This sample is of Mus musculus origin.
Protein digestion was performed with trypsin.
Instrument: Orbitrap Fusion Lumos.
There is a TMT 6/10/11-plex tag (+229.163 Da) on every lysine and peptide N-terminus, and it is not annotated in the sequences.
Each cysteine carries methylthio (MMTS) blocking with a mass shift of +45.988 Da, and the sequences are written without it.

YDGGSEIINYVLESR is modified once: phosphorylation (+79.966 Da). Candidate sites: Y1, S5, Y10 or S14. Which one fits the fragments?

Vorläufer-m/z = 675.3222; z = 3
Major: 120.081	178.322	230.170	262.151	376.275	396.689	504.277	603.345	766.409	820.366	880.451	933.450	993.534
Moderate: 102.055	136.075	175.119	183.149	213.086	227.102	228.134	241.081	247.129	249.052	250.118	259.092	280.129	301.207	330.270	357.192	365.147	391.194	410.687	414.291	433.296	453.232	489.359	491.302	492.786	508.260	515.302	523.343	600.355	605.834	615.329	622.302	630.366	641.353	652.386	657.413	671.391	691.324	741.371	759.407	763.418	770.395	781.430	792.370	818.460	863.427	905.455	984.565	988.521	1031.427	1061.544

Modified at S5: YDGGS(+79.97)EIINYVLESR. b2+ at 508.260 and b4+ at 622.302 will fit S5 but will not fit Y1. Looking at y6+ at 766.409, y7+ at 880.451 and y8+ at 993.534, the match is with S5, not with Y10. Placement on S5 fits y4+ at 504.277, y5+ at 603.345 and y7+ at 880.451; placement on S14 does not.

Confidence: firm, 99%
Fragment matches: y1+ = 175.119 | y2+ = 262.151 | y3+ = 391.194 | y4+ = 504.277 | y5+ = 603.345 | y6+ = 766.409 | y7+ = 880.451 | y8+ = 993.534 | b2+ = 508.260 | b4+ = 622.302 | b7+ = 1031.427 | y7-NH3+ = 863.427 | b5-H3PO4+ = 691.324 | b6-H3PO4+ = 820.366 | b7-H3PO4+ = 933.450 | imm E = 102.055 | imm Y = 136.075 | intact tag = 230.170